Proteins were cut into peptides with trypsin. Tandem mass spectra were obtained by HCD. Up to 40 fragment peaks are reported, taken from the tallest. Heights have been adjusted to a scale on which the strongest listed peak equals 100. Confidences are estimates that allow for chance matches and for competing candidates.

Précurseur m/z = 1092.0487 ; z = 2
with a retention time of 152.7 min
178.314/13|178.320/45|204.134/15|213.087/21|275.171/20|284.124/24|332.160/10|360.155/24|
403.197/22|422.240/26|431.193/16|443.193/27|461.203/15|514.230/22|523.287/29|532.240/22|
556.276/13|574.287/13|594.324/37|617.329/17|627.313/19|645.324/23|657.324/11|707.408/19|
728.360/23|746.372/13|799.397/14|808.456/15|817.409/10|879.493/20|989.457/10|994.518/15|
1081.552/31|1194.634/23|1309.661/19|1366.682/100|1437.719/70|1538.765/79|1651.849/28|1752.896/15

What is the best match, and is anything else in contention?
APDFTLTAGDLSDATLATFAGK [confident, 99%]

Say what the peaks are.
1366.682  y14+
1538.765  y16+
1437.719  y15+
594.324  y6+
1081.552  y11+
523.287  y5+
1651.849  y17+
422.240  y4+
284.124  b3+
360.155  int. PDF
1194.634  y12+
728.360  b7-H2O+
645.324  b6+
403.197  a4+
532.240  b5+
514.230  b5-H2O+
213.087  int. PD
879.493  y9+
275.171  y3+
707.408  y7+
1309.661  y13+
627.313  b6-H2O+
617.329  a6+
431.193  b4+
1752.896  y18+
994.518  y10+
461.203  int. PDFT
204.134  y2+
808.456  y8+
799.397  b8-H2O+
746.372  b7+
574.287  int. PDFTL
817.409  b8+
989.457  b10+

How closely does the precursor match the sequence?
Taking 1092.0470 as the calculated m/z, the error equals +1.6 ppm.

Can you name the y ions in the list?
y2, y3, y4, y5, y6, y7, y8, y9, y10, y11, y12, y13, y14, y15, y16, y17 and y18.

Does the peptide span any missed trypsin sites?
It has none.

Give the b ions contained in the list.
b3, b4, b5, b6, b7, b8 and b10.